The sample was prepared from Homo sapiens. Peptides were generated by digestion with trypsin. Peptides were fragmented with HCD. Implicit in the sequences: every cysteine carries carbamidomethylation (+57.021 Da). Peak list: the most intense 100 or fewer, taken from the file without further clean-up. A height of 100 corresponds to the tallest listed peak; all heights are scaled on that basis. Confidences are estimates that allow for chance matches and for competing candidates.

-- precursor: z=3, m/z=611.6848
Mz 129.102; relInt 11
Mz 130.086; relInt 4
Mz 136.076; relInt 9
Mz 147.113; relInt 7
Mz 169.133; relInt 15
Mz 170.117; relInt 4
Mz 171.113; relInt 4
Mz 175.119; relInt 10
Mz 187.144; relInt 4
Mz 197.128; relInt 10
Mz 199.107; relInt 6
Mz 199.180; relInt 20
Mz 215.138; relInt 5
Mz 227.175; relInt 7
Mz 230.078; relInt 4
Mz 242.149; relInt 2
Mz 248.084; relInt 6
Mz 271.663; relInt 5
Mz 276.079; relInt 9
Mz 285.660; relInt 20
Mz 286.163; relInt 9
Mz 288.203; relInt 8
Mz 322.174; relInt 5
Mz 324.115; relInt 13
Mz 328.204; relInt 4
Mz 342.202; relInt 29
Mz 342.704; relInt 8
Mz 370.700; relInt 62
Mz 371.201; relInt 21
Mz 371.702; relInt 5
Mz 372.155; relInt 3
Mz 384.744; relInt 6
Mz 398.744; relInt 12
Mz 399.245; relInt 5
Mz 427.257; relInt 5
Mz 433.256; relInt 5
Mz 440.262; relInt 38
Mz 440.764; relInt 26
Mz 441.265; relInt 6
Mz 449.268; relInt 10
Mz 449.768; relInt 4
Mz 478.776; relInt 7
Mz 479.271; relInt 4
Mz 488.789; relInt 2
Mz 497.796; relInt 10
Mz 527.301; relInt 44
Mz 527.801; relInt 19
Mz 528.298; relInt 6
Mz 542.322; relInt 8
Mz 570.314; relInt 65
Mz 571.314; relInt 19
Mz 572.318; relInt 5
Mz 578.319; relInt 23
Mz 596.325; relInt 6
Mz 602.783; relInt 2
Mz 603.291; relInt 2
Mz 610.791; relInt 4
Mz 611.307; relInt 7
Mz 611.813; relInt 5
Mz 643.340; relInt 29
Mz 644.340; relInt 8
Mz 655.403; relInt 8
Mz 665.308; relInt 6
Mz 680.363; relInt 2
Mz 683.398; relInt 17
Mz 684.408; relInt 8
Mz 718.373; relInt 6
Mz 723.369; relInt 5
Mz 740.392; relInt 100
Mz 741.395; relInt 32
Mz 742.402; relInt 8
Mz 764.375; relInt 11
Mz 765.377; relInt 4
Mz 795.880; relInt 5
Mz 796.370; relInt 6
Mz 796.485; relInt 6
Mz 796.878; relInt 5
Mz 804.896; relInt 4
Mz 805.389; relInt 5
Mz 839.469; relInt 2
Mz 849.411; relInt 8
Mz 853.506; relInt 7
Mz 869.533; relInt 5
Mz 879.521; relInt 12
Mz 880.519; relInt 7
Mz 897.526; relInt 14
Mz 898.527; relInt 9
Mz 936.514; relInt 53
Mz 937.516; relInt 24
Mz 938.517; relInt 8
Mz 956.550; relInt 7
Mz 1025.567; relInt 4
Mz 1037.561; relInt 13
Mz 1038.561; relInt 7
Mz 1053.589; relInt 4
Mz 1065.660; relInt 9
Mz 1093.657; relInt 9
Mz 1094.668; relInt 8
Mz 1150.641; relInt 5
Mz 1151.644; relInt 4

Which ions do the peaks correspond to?
175.119 [y1+ +R]; 288.203 [y2+ +L]; 643.340 [y5+ +PEE]; 322.174 [y5++]; 740.392 [y6+ +P]; 370.700 [y6++]; 936.514 [y8+ +PV]; 1037.561 [y9+ +T]; 1150.641 [y10+ +L]; 433.256 [b3+ +RLY]; 570.314 [b4+ +H]; 285.660 [b4++]; 683.398 [b5+ +I]; 342.202 [b5++]; 796.485 [b6+ +L]; 398.744 [b6++]; 897.526 [b7+ +T]; 449.268 [b7++]; 497.796 [b8++ +P]; 1093.657 [b9+ +V]; 723.369 [y6-NH3+]; 879.521 [b7-H2O+]; 440.262 [b7-H2O++]; 488.789 [b8-H2O++]; 542.322 [a4+]; 655.403 [a5+]; 869.533 [a7+]; 1065.660 [a9+]; 169.133 [internal-PV-CO]; 171.113 [internal-TP-CO]; 187.144 [internal-LT-CO]; 197.128 [internal-PV]; 199.107 [internal-TP]; 199.180 [internal-IL-CO]; 215.138 [internal-LT]; 227.175 [internal-IL]; 527.301 [internal-LYHI]; 136.076 [imm Y]; 286.163 [b4++ 13C]; 342.704 [b5++ 13C]; 371.201 [y6++ 13C]; 371.702 [y6++ 13C2]; 399.245 [b6++ 13C]; 440.764 [b7-H2O++ 13C]; 441.265 [b7-H2O++ 13C2]; 449.768 [b7++ 13C]; 571.314 [b4+ 13C]; 572.318 [b4+ 13C2]; 644.340 [y5+ 13C]; 741.395 [y6+ 13C]; 742.402 [y6+ 13C2]; 880.519 [b7-H2O+ 13C]; 898.527 [b7+ 13C]; 937.516 [y8+ 13C]; 938.517 [y8+ 13C2]; 1038.561 [y9+ 13C]; 1094.668 [b9+ 13C]; 1151.644 [y10+ 13C]

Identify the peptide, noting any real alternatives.
RLYHILTPVPPEELR, probability 99%

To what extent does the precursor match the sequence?
Theoretical m/z = 611.6842, thus error = +0.9 ppm.